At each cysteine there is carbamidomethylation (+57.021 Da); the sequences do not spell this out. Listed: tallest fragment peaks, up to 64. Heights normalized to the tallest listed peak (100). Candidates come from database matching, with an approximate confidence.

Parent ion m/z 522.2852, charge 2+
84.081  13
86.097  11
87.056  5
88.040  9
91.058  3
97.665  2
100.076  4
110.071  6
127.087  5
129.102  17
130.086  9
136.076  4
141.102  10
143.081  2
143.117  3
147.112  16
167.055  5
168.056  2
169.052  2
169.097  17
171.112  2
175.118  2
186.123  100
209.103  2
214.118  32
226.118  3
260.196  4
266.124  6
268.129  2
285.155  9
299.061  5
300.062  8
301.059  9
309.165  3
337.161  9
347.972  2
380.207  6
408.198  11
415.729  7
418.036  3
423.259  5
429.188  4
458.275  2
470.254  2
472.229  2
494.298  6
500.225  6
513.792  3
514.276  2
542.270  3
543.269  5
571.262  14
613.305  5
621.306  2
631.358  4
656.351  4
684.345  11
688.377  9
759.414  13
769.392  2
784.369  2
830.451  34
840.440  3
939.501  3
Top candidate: NVAAGHAYIK
Match probability: 99%
Mods: none | Theoretical neutral mass: 1042.5560 Da
Labelled peaks: 147.112 -> y1, 260.196 -> y2, 423.259 -> y3, 494.298 -> y4, 631.358 -> y5, 688.377 -> y6, 759.414 -> y7, 380.207 -> y7^2, 830.451 -> y8, 415.729 -> y8^2, 214.118 -> b2, 285.155 -> b3, 621.306 -> b7, 784.369 -> b8, 129.102 -> y1-H2O, 130.086 -> y1-NH3, 268.129 -> b3-NH3, 87.056 -> a1, 186.123 -> a2, 143.081 -> internal AA, 143.117 -> internal VA-CO, 171.112 -> internal VA, 209.103 -> internal HA, 266.124 -> internal AGH, 337.161 -> internal AAGH, 429.188 -> internal GHAY, 84.081 -> immonium K-NH3, 86.097 -> immonium L/I, 110.071 -> immonium H, 136.076 -> immonium Y

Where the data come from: Recorded for this sample: organism: Homo sapiens; material: dental calculus (archaeological). Digested with trypsin. Instrument: Q Exactive Plus (fragmentation by HCD).